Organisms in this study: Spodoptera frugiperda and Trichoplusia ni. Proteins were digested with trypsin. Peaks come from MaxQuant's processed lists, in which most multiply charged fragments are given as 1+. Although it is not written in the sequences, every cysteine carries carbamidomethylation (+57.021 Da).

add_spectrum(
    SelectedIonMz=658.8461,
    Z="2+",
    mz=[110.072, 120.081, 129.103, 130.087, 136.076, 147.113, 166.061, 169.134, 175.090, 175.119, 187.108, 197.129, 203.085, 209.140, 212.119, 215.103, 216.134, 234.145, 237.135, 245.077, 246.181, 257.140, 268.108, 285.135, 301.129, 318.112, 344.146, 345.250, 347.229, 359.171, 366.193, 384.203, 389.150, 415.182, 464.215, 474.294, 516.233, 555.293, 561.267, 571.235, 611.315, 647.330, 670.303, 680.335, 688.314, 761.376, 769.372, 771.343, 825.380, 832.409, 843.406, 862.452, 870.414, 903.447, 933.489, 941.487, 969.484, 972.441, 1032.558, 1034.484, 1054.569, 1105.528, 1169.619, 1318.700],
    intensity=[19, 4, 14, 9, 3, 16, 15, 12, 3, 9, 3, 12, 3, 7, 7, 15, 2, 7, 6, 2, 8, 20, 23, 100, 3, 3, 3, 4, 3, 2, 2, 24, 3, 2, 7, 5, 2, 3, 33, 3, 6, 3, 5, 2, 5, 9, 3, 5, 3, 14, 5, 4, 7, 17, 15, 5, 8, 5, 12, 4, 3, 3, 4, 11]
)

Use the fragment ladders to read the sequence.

Precursor neutral mass is 1315.678 Da (m/z 658.8461, charge state 2+).

Start at 19.018 (water plus a proton) and follow the y series from the C-terminus:
y1 147.113: +128.095 = K
y2 246.181: +99.068 = V
y3 345.250: +99.069 = V
y4 474.294: +129.044 = E
y 862.452: +388.158 = a stretch of undetermined residues
y 933.489: +71.037 = A
y 1032.558: +99.069 = V
y 1169.619: +137.061 = H
The last y ion falls 147.07 short of MH+, which corresponds to F

Take a proton (1.007) as the start and read the b series from the N-terminus:
b2 285.135: +284.128 = possibly F + H (order not shown)
b3 384.203: +99.068 = V
b 843.406: +459.203 = a stretch of undetermined residues
b 972.441: +129.035 = E
From: last b ion; to: whole peptide (MH+ - H2O); difference: 326.23 = a stretch of undetermined residues

Partial sequence: FHVA[388.158]EVVK.

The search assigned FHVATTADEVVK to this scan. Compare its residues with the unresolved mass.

TTAD accounts for the 388.158 gap (calc. 388.159).
The whole peptide comes to 1315.677 Da, against 1315.678 measured.

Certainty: 99%
Labelled peaks: 147.113 -> y1; 246.181 -> y2; 345.250 -> y3; 474.294 -> y4; 862.452 -> y8; 933.489 -> y9; 1032.558 -> y10; 1169.619 -> y11; 285.135 -> b2; 384.203 -> b3; 843.406 -> b8; 972.441 -> b9; 129.103 -> y1-H2O; 130.087 -> y1-NH3; 366.193 -> b3-H2O; 257.140 -> a2; 209.140 -> internal-HV-CO; 237.135 -> internal-HV; 245.077 -> internal-DE; 344.146 -> internal-DEV; 415.182 -> internal-ADEV; 110.072 -> immonium H; 120.081 -> immonium F